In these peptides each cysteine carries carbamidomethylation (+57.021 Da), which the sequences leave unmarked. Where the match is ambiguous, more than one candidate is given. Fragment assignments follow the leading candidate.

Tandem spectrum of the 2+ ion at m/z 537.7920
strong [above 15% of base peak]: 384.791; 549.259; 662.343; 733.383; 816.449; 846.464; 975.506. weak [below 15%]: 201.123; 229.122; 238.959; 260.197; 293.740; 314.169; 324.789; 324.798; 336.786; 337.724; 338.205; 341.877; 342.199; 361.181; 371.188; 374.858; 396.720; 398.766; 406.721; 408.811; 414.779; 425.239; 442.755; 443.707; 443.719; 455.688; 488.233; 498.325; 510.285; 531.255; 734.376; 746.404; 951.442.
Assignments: 361.181 y3, 549.259 y5, 662.343 y6, 733.383 y7, 846.464 y8, 975.506 y9, 342.199 b3, 531.255 y5-H2O, 201.123 a2, 314.169 internal ELA
Call: VELALTSDAR
How sure: secure
Modifications: none | Elemental formula: C45H79N13O17 | Mass error: -2.1 ppm | Share of listed intensity explained: 60% | Bonds covered: 6 of 9 | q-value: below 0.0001 | Observed mass: 1073.569 Da | Stretches of unproven order: T6-S7, D8-R10

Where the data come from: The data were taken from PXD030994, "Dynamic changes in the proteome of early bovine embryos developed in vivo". In terms of species, the sample is from Bos taurus. The digestion used trypsin. Spectra from timsTOF Pro.